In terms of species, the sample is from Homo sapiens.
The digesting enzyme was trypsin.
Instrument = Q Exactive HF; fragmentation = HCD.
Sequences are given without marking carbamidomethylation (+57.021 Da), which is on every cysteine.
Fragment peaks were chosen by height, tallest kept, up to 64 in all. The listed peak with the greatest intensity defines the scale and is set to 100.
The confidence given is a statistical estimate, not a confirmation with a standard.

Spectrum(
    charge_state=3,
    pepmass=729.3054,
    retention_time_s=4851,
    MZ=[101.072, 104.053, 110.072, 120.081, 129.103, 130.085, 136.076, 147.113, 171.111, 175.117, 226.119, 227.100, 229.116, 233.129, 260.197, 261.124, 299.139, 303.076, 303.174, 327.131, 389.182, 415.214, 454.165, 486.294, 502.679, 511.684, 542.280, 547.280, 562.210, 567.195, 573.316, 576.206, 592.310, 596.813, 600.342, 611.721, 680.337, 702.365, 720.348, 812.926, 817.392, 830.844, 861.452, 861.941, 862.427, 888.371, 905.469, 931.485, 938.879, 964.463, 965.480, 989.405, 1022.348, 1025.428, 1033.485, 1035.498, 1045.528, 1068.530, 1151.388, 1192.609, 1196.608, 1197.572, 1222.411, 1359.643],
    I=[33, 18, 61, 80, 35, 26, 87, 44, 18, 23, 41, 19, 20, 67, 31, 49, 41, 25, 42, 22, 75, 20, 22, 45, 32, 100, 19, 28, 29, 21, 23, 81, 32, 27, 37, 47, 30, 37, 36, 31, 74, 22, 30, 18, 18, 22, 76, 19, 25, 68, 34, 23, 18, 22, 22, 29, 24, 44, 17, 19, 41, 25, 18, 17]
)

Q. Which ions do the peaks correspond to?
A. b8(2+) at 511.68, b9(2+) at 576.21, imm(F) at 120.08, y7 at 817.39, y8 at 964.46, imm(H) at 110.07, b10(2+) at 611.72, y4 at 486.29, y1 at 147.11, y6 at 702.37, y1-H2O at 129.10, b8-H2O(2+) at 502.68, y2 at 260.20, y9 at 1035.50, y1-NH3 at 130.09, y5 at 573.32, y15(2+) at 888.37, b7(2+) at 454.17, b9-H2O(2+) at 567.20, b8 at 1022.35, b9 at 1151.39

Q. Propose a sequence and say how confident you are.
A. {"HSWHDEDDEAFDESPELK": "99%"}

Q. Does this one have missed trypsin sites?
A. There are none.